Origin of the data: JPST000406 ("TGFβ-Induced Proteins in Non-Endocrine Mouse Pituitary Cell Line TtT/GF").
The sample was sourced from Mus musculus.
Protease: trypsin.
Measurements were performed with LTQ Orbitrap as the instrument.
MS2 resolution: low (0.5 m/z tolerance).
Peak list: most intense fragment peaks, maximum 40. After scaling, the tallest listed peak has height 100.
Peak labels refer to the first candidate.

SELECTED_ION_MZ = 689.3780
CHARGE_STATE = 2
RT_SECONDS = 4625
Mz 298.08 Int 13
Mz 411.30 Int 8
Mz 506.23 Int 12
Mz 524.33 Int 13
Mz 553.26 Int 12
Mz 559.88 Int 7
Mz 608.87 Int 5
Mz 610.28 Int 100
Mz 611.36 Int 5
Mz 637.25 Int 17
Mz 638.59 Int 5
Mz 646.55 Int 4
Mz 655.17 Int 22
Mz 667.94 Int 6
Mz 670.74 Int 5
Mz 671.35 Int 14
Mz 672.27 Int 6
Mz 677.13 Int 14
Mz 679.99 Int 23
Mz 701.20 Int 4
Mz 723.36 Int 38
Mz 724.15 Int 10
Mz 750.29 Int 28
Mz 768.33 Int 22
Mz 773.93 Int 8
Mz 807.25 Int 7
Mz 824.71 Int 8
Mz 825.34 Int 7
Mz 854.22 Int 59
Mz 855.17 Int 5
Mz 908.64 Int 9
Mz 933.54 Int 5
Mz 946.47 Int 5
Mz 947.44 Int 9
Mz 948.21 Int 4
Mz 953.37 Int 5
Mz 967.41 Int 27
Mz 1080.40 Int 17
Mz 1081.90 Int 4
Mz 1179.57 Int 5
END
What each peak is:
553.26  y4
610.28  y5
723.36  y6
854.22  y7
967.41  y8
1080.40  y9
298.08  b3
411.30  b4
524.33  b5
655.17  b6
768.33  b7
825.34  b8
953.37  b9
506.23  b5-H2O
637.25  b6-H2O
750.29  b7-H2O
807.25  b8-H2O
611.36  y5 iso1
855.17  y7 iso1
Match: TPVLLMLGQEDR(+6) (near certain)
Mass error: -1.1 ppm
Share of listed intensity explained: 72%
From protein: Acylamino-acid-releasing enzyme (Apeh, Q8R146)
Residues whose order the peaks leave open: T1-V3, E10-R12